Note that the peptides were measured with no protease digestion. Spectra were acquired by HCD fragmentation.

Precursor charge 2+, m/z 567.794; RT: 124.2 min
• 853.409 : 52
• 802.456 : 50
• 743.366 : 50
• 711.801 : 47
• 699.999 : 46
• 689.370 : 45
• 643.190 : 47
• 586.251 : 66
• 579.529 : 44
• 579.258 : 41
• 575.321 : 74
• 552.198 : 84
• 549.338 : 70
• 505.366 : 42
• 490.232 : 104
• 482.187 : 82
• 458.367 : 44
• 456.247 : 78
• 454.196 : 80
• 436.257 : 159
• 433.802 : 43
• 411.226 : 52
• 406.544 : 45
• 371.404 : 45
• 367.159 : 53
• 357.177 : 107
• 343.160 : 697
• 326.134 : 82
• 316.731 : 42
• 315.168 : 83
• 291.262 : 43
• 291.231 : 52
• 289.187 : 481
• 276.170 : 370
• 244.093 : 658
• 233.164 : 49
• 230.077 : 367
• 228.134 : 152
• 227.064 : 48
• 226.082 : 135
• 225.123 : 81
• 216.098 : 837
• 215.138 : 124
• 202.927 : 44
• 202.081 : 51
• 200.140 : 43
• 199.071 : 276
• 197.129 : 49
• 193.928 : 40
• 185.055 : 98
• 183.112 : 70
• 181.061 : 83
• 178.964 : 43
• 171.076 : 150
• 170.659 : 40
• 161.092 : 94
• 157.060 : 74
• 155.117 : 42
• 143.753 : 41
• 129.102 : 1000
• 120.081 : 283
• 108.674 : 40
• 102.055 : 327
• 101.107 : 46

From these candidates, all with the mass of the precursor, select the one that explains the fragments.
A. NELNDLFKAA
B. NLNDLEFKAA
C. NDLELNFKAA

Final answer: A, NELNDLFKAA. Matching the b and y ions to the spectrum gives 7 for A, 4 for B and 5 for C.

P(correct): 99%
Fragment ions:
a(2)	216.098
internal LND	343.160
b(2)	244.093
y(3)	289.187
Imm-E	102.055
Imm-F	120.081
y(4)	436.257
b(2)-H2O	226.082
b(3)	357.177
internal NDLF	490.232
y(2)	161.092
b(4)-NH3	454.196
internal LNDL	456.247
y(5)	549.338
b(5)	586.251
b(2)-NH3	227.064
Imm-K	101.107